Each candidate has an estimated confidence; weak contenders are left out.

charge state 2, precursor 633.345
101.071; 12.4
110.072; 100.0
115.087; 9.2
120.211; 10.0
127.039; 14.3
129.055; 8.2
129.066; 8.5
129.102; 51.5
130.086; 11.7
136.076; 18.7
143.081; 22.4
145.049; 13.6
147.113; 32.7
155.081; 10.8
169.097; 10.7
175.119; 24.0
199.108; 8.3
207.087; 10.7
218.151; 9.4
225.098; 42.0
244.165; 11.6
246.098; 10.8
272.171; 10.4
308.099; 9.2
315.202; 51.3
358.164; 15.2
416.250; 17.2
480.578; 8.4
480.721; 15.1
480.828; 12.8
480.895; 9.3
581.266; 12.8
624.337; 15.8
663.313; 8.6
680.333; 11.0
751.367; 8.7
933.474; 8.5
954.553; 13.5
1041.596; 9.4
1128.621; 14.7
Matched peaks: 147.113 (y1) | 218.151 (y2) | 315.202 (y3) | 416.250 (y4) | 954.553 (y10) | 1041.596 (y11) | 1128.621 (y12) | 225.098 (b2) | 581.266 (b6) | 680.333 (b7) | 751.367 (b8) | 129.102 (y1-H2O) | 130.086 (y1-NH3) | 207.087 (b2-H2O) | 933.474 (b10-H2O) | 624.337 (precursor-H2O 2+) | 169.097 (int(PA)) | 199.108 (int(PT)) | 110.072 (immonium H)
Interpretation: HSSPTAVAVTPAK (0.99)
Matched intensity: 63%
Cleavages seen: 10 of 12
Protein match: DNA repair protein XRCC1 (XRCC1, Q9UB07)
Measured neutral mass: 1264.675 Da
Residues the ladder does not order: P4-A6

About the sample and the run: organism=Drosophila melanogaster. Digestion enzyme: trypsin. Note that the data were acquired on Q Exactive with HCD fragmentation.